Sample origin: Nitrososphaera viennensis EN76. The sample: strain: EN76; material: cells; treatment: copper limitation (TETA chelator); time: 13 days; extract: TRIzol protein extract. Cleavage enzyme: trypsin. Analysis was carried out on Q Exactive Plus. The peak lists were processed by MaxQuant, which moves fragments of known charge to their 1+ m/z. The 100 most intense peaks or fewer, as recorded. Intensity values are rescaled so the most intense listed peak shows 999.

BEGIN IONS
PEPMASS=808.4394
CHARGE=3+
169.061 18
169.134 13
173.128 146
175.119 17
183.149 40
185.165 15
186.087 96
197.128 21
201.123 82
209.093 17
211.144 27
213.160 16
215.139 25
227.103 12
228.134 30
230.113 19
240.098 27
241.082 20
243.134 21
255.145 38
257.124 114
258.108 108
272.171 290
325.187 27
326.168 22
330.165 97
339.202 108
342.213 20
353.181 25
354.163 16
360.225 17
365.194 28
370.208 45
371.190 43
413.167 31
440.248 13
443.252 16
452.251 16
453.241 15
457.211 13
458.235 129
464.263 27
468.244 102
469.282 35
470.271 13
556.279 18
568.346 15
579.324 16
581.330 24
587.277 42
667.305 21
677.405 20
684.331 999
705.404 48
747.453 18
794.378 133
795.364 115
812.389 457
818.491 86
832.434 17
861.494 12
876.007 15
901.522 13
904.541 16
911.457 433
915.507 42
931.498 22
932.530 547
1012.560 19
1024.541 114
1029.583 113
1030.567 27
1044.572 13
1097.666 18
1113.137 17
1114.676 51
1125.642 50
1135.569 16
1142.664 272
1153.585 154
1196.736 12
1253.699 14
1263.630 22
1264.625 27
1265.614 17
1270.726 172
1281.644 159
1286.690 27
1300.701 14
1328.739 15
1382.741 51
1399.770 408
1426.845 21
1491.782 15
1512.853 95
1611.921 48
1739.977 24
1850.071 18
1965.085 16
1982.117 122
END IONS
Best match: ANALVVHLNPLQELVQPEGEPR, 0.99
Mods: none
Chemical formula: C107H175N31O33
Calculated mass: 2422.2969 Da
Share of listed intensity explained: 86%
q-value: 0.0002
Order not fixed by the main ion series: A1-N2, G19-E20
Fragment ions: 169.061 = b2-NH3, 175.119 = y1, 183.149 = PL-CO internal, 185.165 = LV-CO internal, 186.087 = b2, 209.093 = PE-H2O internal, 211.144 = PL internal, 213.160 = LV internal, 215.139 = EL-CO internal, 227.103 = PE internal, 228.134 = LN internal, 230.113 = QE-CO internal, 240.098 = b3-NH3, 243.134 = EL internal, 255.145 = y2-NH3, 257.124 = b3, 258.108 = QE internal, 272.171 = y2, 325.187 = LNP internal, 339.202 = PLQ internal, 342.213 = a4, 353.181 = b4-NH3, 365.194 = HLN internal, 370.208 = b4, 371.190 = LQE internal, 413.167 = PEGE internal, 452.251 = b5-NH3, 458.235 = y4, 464.263 = VHLN internal, 468.244 = PLQE internal, 568.346 = b6, 581.330 = PLQEL internal, 587.277 = y5, 667.305 = y6-NH3, 677.405 = a7, 684.331 = y6, 705.404 = b7, 794.378 = y7-H2O, 795.364 = y7-NH3, 812.389 = y7, 818.491 = b8, 861.494 = b16-H2O(2+), 904.541 = a9, 911.457 = y8, 915.507 = b9-NH3, 932.530 = b9, 1012.560 = b10-NH3, 1024.541 = y9, 1029.583 = b10, 1114.676 = a11, 1125.642 = b11-NH3, 1135.569 = y10-H2O, 1142.664 = b11, 1153.585 = y10, 1253.699 = b12-NH3, 1263.630 = y11-H2O, 1264.625 = y11-NH3, 1270.726 = b12, 1281.644 = y11, 1382.741 = b13-NH3, 1399.770 = b13, 1491.782 = y13, 1512.853 = b14, 1611.921 = b15, 1739.977 = b16